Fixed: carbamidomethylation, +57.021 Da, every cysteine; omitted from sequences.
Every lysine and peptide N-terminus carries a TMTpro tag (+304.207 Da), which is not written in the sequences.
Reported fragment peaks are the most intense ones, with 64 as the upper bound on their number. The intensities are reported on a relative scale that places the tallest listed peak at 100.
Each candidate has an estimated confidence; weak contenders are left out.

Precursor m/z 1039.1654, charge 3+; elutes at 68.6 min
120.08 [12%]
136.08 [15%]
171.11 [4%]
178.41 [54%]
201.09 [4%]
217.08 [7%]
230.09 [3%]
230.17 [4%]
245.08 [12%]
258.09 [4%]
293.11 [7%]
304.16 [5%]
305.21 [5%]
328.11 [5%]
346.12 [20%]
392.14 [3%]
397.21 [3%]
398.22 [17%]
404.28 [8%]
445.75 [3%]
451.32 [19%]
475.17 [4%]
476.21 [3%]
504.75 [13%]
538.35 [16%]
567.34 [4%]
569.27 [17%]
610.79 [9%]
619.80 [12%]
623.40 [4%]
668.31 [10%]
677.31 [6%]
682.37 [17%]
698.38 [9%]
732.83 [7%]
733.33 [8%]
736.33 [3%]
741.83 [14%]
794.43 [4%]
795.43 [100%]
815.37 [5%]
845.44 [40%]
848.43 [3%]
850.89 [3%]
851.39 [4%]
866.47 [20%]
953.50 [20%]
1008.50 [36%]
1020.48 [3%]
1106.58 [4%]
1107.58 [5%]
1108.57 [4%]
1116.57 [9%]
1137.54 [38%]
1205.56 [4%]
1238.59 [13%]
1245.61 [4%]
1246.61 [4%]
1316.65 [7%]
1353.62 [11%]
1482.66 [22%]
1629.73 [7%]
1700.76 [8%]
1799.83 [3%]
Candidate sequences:
1. VYDYYETDEFAVAEYSAPCSK (high, 99%)
Elemental formula: C129[13C]14H205N25[15N]4O46S; Calculated monoisotopic mass: 3114.4665 Da; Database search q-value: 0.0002; Protein: Alpha-2-macroglobulin (A2M, Q7SIH1); Protein positions: 1485-1505; Taxon: Bos taurus; Precursor neutral mass: 3114.474 Da; Stretches of unproven order: none
Matched peaks:
120.08  F immonium
136.08  Y immonium
171.11  int. AV
201.09  int. AE
217.08  int. TD
230.09  int. PC-CO
245.08  int. DE
258.09  int. PC
293.11  int. YE
305.21  tag ion
328.11  int. ETD-H2O
346.12  int. ETD
392.14  int. DEF
398.22  y4++
404.28  b1
451.32  y1
475.17  int. ETDE
538.35  y2
567.34  b2
682.37  b3
698.38  y3
795.43  y4
845.44  b4
866.47  y5
953.50  y6
1008.50  b5
1116.57  y7
1137.54  b6
1238.59  b7
1245.61  y8
1246.61  y8 M+1
1316.65  y9
1353.62  b8
1482.66  b9
1629.73  b10
1700.76  b11
1799.83  b12

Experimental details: Sample from Homo sapiens. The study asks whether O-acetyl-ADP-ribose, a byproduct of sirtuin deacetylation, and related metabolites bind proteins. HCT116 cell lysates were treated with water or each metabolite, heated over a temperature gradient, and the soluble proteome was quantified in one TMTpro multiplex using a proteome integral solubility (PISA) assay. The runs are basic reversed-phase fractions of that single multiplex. The sample: strain: HCT116; material: cell lysate; extract: soluble fraction after 48-58 °C heat gradient; multiplexed treatments: water control, O-acetyl-ADP-ribose, ADP-ribose, nicotinamide, NAD, AMP (1 mM each). Digestion protease: trypsin. Fragmentation by HCD; spectra measured on Orbitrap Fusion Lumos.